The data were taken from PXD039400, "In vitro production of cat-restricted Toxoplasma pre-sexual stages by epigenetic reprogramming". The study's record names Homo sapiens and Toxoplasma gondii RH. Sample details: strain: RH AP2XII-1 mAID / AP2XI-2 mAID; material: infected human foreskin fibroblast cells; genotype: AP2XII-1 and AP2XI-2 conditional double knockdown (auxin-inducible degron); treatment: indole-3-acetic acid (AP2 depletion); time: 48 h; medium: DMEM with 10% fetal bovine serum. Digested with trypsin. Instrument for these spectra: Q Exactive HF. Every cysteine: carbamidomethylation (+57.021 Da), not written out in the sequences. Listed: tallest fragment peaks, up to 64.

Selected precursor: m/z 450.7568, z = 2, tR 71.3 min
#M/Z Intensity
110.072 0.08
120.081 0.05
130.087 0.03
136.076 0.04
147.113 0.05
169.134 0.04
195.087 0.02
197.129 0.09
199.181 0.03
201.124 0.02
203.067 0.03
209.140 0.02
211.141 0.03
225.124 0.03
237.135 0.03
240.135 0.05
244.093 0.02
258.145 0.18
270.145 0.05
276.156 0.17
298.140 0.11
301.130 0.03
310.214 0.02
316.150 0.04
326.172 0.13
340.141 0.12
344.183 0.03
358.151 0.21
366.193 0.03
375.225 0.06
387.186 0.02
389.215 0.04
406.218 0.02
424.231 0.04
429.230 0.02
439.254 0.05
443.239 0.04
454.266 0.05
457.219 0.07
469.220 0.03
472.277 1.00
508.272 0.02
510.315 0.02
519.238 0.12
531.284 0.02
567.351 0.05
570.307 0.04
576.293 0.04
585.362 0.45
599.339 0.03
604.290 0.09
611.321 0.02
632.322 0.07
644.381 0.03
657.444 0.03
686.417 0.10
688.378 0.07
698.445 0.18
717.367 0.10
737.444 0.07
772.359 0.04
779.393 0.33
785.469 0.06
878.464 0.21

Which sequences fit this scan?
N[Deamidated]SLLPVEK 99%

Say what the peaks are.
147.113: y1, 276.156: y2, 375.225: y3, 472.277: y4, 585.362: y5, 698.445: y6, 203.067: b2, 316.150: b3, 429.230: b4, 130.087: y1-NH3, 258.145: y2-H2O, 454.266: y4-H2O, 567.351: y5-H2O, 298.140: b3-H2O, 508.272: b5-H2O, 169.134: PV-CO internal, 197.129: PV internal, 201.124: SL internal, 310.214: LPV internal, 326.172: PVE internal, 439.254: LPVE internal

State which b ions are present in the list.
b2, b3 and b4.

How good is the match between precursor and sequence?
m/z (calc) = 450.7555; error = +2.9 ppm.